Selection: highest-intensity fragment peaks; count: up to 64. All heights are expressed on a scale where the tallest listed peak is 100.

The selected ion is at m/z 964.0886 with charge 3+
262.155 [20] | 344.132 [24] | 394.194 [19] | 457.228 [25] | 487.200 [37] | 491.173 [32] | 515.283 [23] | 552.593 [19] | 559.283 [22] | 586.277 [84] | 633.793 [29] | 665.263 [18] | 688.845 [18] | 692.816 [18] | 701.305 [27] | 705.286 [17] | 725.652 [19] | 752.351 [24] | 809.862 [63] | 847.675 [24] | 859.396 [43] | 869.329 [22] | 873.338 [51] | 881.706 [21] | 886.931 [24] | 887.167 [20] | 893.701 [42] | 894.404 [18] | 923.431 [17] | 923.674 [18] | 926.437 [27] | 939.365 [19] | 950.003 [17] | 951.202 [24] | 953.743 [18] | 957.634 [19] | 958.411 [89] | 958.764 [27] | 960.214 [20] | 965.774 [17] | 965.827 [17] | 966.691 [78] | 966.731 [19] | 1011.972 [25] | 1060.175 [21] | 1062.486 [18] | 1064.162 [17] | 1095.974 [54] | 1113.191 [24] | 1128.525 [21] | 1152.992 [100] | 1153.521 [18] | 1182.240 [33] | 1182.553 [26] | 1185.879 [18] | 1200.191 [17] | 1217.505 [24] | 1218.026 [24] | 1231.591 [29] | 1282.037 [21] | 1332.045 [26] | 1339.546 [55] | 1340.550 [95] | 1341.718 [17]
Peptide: IVDEEN[+0.9840]GDGGWVDTHHYADSTVTESR [0.40]
Measured neutral mass: 2889.244 Da
Peak labels:
ion	m/z
y2	262.155
y8	894.404
y10	1128.525
y13^2+	752.351
y14^2+	809.862
y15^2+	859.396
y21^2+	1152.992
y22^2+	1217.505
y23^2+	1282.037
y24^2+	1339.546
b4	457.228
b5	586.277
b6	701.305
b8	873.338
y12-H2O^2+	692.816
parent-NH3^3+	958.411

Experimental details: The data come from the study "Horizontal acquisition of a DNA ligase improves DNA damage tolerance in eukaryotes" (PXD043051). Taxon: Adineta vaga. Conditions of this sample: material: whole animal soluble protein extract. Enzyme used for proteolysis: trypsin. The mass spectrometer was timsTOF Pro.